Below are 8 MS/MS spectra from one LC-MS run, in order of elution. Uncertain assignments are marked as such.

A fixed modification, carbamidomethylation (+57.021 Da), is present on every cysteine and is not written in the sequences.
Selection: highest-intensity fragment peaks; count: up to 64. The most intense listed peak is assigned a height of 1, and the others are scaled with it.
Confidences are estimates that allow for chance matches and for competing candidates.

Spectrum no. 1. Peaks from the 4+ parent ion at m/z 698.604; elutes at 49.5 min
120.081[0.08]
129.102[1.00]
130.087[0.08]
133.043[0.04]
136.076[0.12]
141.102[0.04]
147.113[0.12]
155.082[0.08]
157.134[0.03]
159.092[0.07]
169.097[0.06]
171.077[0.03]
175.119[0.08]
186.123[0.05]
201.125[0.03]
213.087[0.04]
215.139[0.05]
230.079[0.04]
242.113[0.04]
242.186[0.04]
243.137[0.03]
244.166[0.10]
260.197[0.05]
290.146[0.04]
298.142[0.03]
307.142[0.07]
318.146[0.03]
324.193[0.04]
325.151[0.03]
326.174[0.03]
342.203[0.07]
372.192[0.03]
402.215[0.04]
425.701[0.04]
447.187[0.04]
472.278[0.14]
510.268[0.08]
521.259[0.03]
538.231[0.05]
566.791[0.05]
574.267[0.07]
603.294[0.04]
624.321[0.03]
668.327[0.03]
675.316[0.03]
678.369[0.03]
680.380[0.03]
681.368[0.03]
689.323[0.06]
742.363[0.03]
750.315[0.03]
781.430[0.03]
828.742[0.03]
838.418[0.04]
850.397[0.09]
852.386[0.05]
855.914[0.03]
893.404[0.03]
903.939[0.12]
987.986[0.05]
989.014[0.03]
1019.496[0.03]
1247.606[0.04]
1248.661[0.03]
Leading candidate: IKPGSM[Oxidation]GKPAPGYEIDIIRPDGSSCK with an M+2 precursor
Conf.: 0.80
Not ruled out: IKP[Oxidation]GSMGKPAPGYEIDIIRPDGSSCK with an M+2 precursor, probability 0.10
Source protein: AMP-binding protein (TDE_0040, Q73RP5)
Species: Treponema denticola
Neutral mass: 2790.387 Da (M+2 peak)
Peak annotations for the leading candidate: 129.102 -> y1-18; 130.087 -> y1-17; 133.043 -> imm. C(cam); 136.076 -> imm. Y; 147.113 -> y1; 242.186 -> b2; 307.142 -> y2; 538.231 -> y5; 566.791 -> y10^2; 750.315 -> y7; 903.939 -> y16^2; 987.986 -> y18^2; 1019.496 -> y9; 1247.606 -> y11

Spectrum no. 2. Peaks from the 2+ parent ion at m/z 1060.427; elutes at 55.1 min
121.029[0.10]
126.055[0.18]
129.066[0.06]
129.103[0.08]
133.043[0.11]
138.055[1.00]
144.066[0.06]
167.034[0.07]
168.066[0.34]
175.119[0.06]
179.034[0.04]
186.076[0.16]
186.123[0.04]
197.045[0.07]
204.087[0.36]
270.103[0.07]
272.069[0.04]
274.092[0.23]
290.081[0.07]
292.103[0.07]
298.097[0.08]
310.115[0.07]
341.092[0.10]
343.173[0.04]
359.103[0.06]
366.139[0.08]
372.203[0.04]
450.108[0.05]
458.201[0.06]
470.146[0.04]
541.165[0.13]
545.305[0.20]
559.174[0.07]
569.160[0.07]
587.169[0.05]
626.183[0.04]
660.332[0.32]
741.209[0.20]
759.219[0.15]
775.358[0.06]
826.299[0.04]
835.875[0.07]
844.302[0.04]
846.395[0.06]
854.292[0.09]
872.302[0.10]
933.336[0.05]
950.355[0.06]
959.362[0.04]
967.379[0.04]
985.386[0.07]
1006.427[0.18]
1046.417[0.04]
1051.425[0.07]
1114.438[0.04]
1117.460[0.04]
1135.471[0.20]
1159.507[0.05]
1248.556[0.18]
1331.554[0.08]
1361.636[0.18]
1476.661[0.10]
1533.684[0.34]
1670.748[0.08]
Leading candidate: ECCHGDLLECADDRADLA
Conf.: 0.99
Neutral mass: 2118.839 Da
Residues the ladder does not order: E1-C2, R14-D16, L17-A18
Peak annotations: 133.043 -> imm. C(cam); 270.103 -> int. CH-28; 272.069 -> b2-18; 290.081 -> b2; 298.097 -> int. CH; 310.115 -> int. HGD; 343.173 -> int. DRA; 450.108 -> b3; 458.201 -> int. ADDR; 470.146 -> int. CHGD; 545.305 -> y5; 559.174 -> a4; 569.160 -> b4-18; 587.169 -> b4; 626.183 -> b5-18; 660.332 -> y6; 741.209 -> b6-18; 759.219 -> b6; 775.358 -> y7; 835.875 -> y15^2; 844.302 -> a7; 846.395 -> y8; 854.292 -> b7-18; 872.302 -> b7; 950.355 -> b16-18^2; 959.362 -> b16^2; 967.379 -> b8-18; 985.386 -> b8; 1006.427 -> y9; 1051.425 -> precursor-18^2; 1114.438 -> b9; 1117.460 -> y10-18; 1135.471 -> y10; 1248.556 -> y11; 1361.636 -> y12; 1476.661 -> y13; 1533.684 -> y14; 1670.748 -> y15

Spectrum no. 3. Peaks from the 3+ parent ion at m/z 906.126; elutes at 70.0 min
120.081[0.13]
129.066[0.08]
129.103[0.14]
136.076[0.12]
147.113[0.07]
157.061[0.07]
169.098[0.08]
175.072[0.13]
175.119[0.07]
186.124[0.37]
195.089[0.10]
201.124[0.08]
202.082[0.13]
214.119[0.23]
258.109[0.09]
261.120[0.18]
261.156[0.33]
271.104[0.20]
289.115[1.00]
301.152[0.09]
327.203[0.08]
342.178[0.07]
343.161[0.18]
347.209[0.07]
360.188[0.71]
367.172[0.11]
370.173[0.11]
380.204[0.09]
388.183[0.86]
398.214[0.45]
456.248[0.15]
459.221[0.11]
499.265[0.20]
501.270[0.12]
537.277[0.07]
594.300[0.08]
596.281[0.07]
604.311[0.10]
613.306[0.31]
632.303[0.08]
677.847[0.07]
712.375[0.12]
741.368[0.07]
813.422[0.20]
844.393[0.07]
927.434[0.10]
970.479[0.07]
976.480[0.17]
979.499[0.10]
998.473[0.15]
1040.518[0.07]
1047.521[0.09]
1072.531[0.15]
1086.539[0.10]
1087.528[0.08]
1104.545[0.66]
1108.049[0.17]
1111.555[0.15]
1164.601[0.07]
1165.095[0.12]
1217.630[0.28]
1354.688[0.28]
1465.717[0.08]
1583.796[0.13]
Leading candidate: SSNVIAGEFGGITQHIGAYTVNTHGGK with an M+1 precursor
Conf.: 0.99
Source protein: Translation initiation factor IF-2 (infB, Q73NP6)
Species: Treponema denticola
Neutral mass: 2715.356 Da (M+1 peak)
Residues the ladder does not order: G7-E8, F9-I12, T13-Q14
Peak annotations: 120.081 -> imm. F; 129.066 -> int. AG; 129.103 -> y1-18; 136.076 -> imm. Y; 147.113 -> y1; 157.061 -> b2-18; 175.072 -> b2; 186.124 -> y2-18; 195.089 -> int. HG; 201.124 -> int. TV; 202.082 -> int. SN; 214.119 -> int. NV; 258.109 -> int. AGE; 261.120 -> a3; 261.156 -> y3; 271.104 -> b3-18; 289.115 -> b3; 301.152 -> int. SNV; 327.203 -> int. NVI; 360.188 -> a4; 367.172 -> int. TQH; 370.173 -> b4-18; 380.204 -> y4-18; 388.183 -> b4; 398.214 -> y4; 499.265 -> y5; 501.270 -> b5; 596.281 -> y6-17; 613.306 -> y6; 677.847 -> y13^2; 712.375 -> y7; 813.422 -> y8; 976.480 -> y9; 979.499 -> y19^2; 1047.521 -> y10; 1072.531 -> y21^2; 1086.539 -> y11-18; 1087.528 -> y11-17; 1104.545 -> y11; 1108.049 -> y22^2; 1164.601 -> y23^2; 1165.095 -> y23^2 M+1; 1217.630 -> y12; 1354.688 -> y13; 1465.717 -> y14-17; 1583.796 -> y15

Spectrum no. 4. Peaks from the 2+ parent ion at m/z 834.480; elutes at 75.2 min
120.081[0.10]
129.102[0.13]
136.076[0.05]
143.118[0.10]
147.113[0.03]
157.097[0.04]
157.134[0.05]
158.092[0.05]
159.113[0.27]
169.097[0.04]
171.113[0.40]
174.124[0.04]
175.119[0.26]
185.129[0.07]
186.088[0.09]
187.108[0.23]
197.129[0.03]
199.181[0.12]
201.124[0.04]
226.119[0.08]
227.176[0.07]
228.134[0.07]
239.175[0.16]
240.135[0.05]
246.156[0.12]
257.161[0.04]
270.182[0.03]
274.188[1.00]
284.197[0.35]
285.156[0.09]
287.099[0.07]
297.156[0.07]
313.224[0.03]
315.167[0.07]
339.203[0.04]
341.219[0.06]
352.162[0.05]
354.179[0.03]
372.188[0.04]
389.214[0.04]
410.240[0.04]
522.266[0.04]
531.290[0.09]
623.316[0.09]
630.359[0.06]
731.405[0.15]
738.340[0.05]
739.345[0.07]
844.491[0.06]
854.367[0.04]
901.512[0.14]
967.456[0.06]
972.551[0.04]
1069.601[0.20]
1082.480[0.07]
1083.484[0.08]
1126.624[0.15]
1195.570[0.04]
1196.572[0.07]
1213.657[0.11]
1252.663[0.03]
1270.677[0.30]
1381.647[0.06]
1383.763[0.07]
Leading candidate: VAIIGSGPAGLTVAADVR with an M+1 precursor
Conf.: 0.99
Source protein: Glutamate synthase (NADPH), homotetrameric (gltA, Q73QN6)
Species: Treponema denticola
Neutral mass: 1666.945 Da (M+1 peak)
Residues the ladder does not order: V1-A2
Peak annotations: 143.118 -> a2; 157.134 -> int. AI-28; 158.092 -> y1-17; 169.097 -> int. PA; 171.113 -> b2; 175.119 -> y1; 185.129 -> int. AI; 199.181 -> int. II-28; 201.124 -> int. TV; 226.119 -> int. GPA; 227.176 -> int. II; 257.161 -> y2-17; 274.188 -> y2; 284.197 -> b3; 315.167 -> int. IGSG; 339.203 -> int. PAGL; 372.188 -> y3-17; 389.214 -> y3; 531.290 -> y5; 630.359 -> y6; 731.405 -> y7; 844.491 -> y8; 901.512 -> y9; 972.551 -> y10; 1069.601 -> y11; 1126.624 -> y12; 1213.657 -> y13; 1252.663 -> y14-18; 1270.677 -> y14; 1383.763 -> y15

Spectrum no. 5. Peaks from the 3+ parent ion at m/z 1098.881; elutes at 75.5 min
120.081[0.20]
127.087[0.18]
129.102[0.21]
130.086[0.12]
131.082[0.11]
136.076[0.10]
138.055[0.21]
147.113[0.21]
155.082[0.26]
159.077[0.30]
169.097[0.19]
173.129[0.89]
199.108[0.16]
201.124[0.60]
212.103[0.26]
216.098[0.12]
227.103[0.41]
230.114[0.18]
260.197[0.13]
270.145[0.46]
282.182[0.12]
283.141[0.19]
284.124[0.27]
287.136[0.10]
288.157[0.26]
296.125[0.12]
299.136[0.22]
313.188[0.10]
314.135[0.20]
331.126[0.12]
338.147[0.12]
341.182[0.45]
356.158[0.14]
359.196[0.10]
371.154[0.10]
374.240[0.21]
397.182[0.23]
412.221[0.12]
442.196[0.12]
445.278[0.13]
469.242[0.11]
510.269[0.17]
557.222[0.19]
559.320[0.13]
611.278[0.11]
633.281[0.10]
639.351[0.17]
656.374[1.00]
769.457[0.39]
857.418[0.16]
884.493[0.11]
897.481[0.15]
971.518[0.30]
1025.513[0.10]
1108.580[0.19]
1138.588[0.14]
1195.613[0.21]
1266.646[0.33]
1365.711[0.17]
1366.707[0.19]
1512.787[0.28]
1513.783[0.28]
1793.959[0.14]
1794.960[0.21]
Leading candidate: SISAAGPESQDLDNNPAIFVASHSDLPNANLK with an M+2 precursor
Conf.: 0.95
Source protein: Lipoprotein, putative (TDE_1185, Q73NG7)
Species: Treponema denticola
Neutral mass: 3293.621 Da (M+2 peak)
Residues the ladder does not order: S1-I2, A5-N15, P16-I18
Peak annotations: 120.081 -> imm. F; 127.087 -> int. GP-28; 129.102 -> y1-18; 130.086 -> y1-17; 131.082 -> int. SA-28; 147.113 -> y1; 155.082 -> int. GP; 159.077 -> int. SA; 169.097 -> int. PA; 173.129 -> a2; 199.108 -> int. PE-28; 201.124 -> b2; 212.103 -> int. NP; 216.098 -> int. SQ; 227.103 -> int. PE; 230.114 -> int. SAA; 260.197 -> y2; 270.145 -> b3-18; 282.182 -> int. PAI; 283.141 -> int. NPA; 284.124 -> int. GPE; 287.136 -> int. SAAG; 288.157 -> b3; 296.125 -> int. PES-18; 314.135 -> int. PES; 331.126 -> int. SQD; 341.182 -> b4-18; 359.196 -> b4; 371.154 -> int. GPES; 374.240 -> y3; 397.182 -> int. NNPA; 412.221 -> b5-18; 442.196 -> int. PESQ; 445.278 -> y4; 469.242 -> b6-18; 510.269 -> int. PNANL; 557.222 -> int. PESQD; 559.320 -> y5; 639.351 -> y6-17; 656.374 -> y6; 769.457 -> y7; 884.493 -> y8; 897.481 -> y17^2; 971.518 -> y9; 1108.580 -> y10; 1195.613 -> y11; 1266.646 -> y12; 1365.711 -> y13; 1366.707 -> y13 M+1; 1512.787 -> y14; 1513.783 -> y14 M+1; 1793.959 -> y17; 1794.960 -> y17 M+1

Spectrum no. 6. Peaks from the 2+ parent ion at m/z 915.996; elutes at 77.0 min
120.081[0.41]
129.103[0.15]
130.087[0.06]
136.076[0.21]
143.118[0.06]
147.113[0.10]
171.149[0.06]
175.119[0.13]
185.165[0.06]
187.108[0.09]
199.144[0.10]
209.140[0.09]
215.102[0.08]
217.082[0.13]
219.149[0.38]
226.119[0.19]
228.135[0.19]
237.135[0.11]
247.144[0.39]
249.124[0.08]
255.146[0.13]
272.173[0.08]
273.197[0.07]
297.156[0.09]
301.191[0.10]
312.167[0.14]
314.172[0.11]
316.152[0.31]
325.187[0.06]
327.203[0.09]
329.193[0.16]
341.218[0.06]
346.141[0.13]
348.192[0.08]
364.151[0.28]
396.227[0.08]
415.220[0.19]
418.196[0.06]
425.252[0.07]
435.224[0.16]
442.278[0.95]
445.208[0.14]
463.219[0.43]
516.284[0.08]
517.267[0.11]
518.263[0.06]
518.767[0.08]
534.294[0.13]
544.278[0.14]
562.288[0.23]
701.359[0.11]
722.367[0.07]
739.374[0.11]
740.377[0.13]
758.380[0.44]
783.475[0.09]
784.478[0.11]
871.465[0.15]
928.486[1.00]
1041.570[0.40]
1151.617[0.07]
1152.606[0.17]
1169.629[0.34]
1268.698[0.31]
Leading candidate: VFTDVVQIGIGGSDLGPR with an M+1 precursor
Conf.: 0.99
Source protein: Glucose-6-phosphate isomerase (pgi, Q73K18)
Species: Treponema denticola
Neutral mass: 1829.977 Da (M+1 peak)
Residues the ladder does not order: V1-F2, G12-D14
Peak annotations: 120.081 -> imm. F; 171.149 -> int. VV-28; 175.119 -> y1; 187.108 -> int. DV-28; 199.144 -> int. VV; 215.102 -> int. DV; 217.082 -> int. TD; 219.149 -> a2; 228.135 -> int. VQ; 247.144 -> b2; 249.124 -> int. FT; 255.146 -> y2-17; 272.173 -> y2; 312.167 -> y3-17; 314.172 -> int. DVV; 316.152 -> int. TDV; 327.203 -> int. VVQ; 329.193 -> y3; 341.218 -> int. VQI; 346.141 -> int. FTD-18; 348.192 -> b3; 364.151 -> int. FTD; 415.220 -> int. TDVV; 425.252 -> y4-17; 435.224 -> a4; 442.278 -> y4; 445.208 -> b4-18; 463.219 -> b4; 534.294 -> a5; 544.278 -> b5-18; 562.288 -> b5; 701.359 -> y7; 740.377 -> y8-18; 758.380 -> y8; 871.465 -> y9; 928.486 -> y10; 1041.570 -> y11; 1151.617 -> y12-18; 1152.606 -> y12-17; 1169.629 -> y12; 1268.698 -> y13

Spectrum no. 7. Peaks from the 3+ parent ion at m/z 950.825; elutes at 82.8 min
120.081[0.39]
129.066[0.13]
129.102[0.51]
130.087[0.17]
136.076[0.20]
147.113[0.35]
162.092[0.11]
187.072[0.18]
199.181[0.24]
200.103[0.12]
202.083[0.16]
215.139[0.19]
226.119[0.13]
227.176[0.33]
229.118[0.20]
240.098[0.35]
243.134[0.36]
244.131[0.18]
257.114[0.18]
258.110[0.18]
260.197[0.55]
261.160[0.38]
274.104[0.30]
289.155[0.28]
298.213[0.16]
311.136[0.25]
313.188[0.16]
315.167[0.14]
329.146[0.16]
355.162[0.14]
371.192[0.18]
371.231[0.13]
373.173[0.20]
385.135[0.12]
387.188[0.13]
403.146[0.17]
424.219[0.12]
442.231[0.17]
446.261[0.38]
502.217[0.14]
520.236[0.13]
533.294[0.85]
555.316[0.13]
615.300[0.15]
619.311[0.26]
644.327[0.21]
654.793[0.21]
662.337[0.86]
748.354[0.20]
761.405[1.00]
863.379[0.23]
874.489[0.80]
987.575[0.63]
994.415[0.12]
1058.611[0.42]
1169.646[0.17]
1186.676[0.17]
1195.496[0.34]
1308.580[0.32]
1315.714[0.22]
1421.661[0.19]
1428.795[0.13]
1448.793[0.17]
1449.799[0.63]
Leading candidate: DKEFVEDMSNLLLEQALLVESGELK with an M+1 precursor
Conf.: 0.99
Source protein: Chaperone protein HtpG (htpG, P61188)
Species: Treponema denticola
Neutral mass: 2849.453 Da (M+1 peak)
Residues the ladder does not order: D1-K2, S9-N10, G22-E23
Peak annotations: 120.081 -> imm. F; 129.102 -> y1-18; 130.087 -> y1-17; 147.113 -> y1; 187.072 -> int. GE; 199.181 -> int. LL-28; 200.103 -> int. QA; 202.083 -> int. SN; 215.139 -> int. LE-28; 226.119 -> b2-18; 227.176 -> int. LL; 229.118 -> int. VE; 240.098 -> int. EQ-18; 243.134 -> int. LE; 244.131 -> b2; 258.110 -> int. EQ; 260.197 -> y2; 274.104 -> int. ESG; 298.213 -> int. ALL; 311.136 -> int. EQA-18; 313.188 -> int. QAL; 315.167 -> int. SNL; 329.146 -> int. EQA; 355.162 -> b3-18; 371.192 -> int. LEQ; 371.231 -> y3-18; 373.173 -> b3; 387.188 -> int. SGEL; 403.146 -> int. ESGE; 442.231 -> int. LEQA; 446.261 -> y4; 520.236 -> b4; 533.294 -> y5; 619.311 -> b5; 644.327 -> y6-18; 654.793 -> b11^2; 662.337 -> y6; 748.354 -> b6; 761.405 -> y7; 863.379 -> b7; 874.489 -> y8; 987.575 -> y9; 994.415 -> b8; 1058.611 -> y10; 1169.646 -> y11-17; 1186.676 -> y11; 1195.496 -> b10; 1308.580 -> b11; 1315.714 -> y12; 1421.661 -> b12; 1428.795 -> y13

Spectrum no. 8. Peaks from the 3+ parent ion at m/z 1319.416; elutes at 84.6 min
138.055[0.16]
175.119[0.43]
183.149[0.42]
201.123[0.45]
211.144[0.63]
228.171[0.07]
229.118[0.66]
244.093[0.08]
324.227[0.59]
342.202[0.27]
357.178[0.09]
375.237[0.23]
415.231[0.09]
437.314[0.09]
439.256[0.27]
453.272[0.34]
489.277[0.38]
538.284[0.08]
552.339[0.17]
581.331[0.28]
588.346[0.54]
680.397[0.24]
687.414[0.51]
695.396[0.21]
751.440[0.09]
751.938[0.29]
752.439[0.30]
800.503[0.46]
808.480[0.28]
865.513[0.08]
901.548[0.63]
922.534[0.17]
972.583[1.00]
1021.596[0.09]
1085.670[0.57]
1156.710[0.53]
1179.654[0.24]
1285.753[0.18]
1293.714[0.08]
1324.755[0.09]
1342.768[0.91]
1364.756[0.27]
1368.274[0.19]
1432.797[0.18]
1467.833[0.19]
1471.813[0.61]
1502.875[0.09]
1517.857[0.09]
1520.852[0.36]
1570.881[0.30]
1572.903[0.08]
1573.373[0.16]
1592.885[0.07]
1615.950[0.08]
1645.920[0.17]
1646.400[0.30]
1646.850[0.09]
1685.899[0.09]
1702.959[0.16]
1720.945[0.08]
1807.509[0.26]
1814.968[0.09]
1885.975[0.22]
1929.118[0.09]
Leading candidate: DLLPLLEQVAQSGRPLLIIAEDVEGEALATLVVNSLR with an M+1 precursor
Conf.: 0.98
Source protein: Chaperonin GroEL (groEL, Q73NH7)
Species: Treponema denticola
Neutral mass: 3955.226 Da (M+1 peak)
Residues the ladder does not order: D1-L2, E7-Q8, A10-Q11, P15-I19, S35-L36
Peak annotations: 175.119 -> y1; 183.149 -> int. LP-28; 201.123 -> a2; 211.144 -> int. LP; 229.118 -> b2; 324.227 -> int. LLP; 342.202 -> b3; 357.178 -> int. EQV; 375.237 -> y3; 437.314 -> int. LLPL; 439.256 -> b4; 453.272 -> int. PLLE; 489.277 -> y4; 552.339 -> b5; 581.331 -> int. PLLEQ; 588.346 -> y5; 680.397 -> int. PLLEQV; 687.414 -> y6; 800.503 -> y7; 901.548 -> y8; 922.534 -> b8; 972.583 -> y9; 1021.596 -> b9; 1085.670 -> y10; 1156.710 -> y11; 1285.753 -> y12; 1324.755 -> y25^2; 1342.768 -> y13; 1364.756 -> b13; 1368.274 -> y26^2; 1467.833 -> y28^2; 1471.813 -> y14; 1520.852 -> b14; 1570.881 -> y15; 1645.920 -> y31^2; 1685.899 -> y16; 1807.509 -> y34^2; 1814.968 -> y17; 1885.975 -> y18

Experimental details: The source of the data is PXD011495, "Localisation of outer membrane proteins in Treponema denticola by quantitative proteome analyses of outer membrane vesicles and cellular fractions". The sample originates from Treponema denticola ATCC 35405. Conditions of this sample: strain: ATCC 35405. Digestion: trypsin. Fragmentation by HCD; spectra measured on Q Exactive.